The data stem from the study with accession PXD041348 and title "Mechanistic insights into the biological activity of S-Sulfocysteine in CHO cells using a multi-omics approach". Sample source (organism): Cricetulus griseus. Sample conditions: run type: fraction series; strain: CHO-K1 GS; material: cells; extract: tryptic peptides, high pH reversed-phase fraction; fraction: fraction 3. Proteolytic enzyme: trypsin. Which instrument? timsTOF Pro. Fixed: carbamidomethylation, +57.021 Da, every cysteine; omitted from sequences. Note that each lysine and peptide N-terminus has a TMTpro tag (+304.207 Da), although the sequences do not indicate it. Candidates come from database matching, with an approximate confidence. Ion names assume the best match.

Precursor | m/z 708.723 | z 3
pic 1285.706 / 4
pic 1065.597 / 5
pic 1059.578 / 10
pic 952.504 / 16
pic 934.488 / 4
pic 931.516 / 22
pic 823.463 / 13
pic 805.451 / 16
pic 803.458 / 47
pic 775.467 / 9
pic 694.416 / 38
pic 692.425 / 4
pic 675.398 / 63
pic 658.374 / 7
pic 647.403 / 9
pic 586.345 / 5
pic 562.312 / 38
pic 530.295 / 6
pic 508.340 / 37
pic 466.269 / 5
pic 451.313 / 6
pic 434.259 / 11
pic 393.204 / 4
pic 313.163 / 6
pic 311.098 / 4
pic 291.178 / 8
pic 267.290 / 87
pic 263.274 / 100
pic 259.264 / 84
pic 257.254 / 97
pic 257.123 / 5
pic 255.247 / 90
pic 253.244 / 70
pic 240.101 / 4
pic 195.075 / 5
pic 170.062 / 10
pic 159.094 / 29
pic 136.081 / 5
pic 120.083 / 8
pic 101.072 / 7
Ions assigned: {"y1": 451.31, "y2": 508.34, "y3": 694.42, "y4": 823.46, "y5": 952.50, "y6": 1065.60, "b1": 434.26, "b2": 562.31, "b3": 675.40, "b4": 803.46, "b5": 931.52, "b6": 1059.58, "y4-H2O": 805.45, "y5-H2O": 934.49, "b3-NH3": 658.37, "a3": 647.40, "a4": 775.47, "immonium Q": 101.07, "immonium W": 159.09}
Peptide call: EQLQQQIEEWGK
Conf.: 0.99
Modified residues: only the fixed ones
Bond coverage: 11 of 11
Stretches of unproven order: none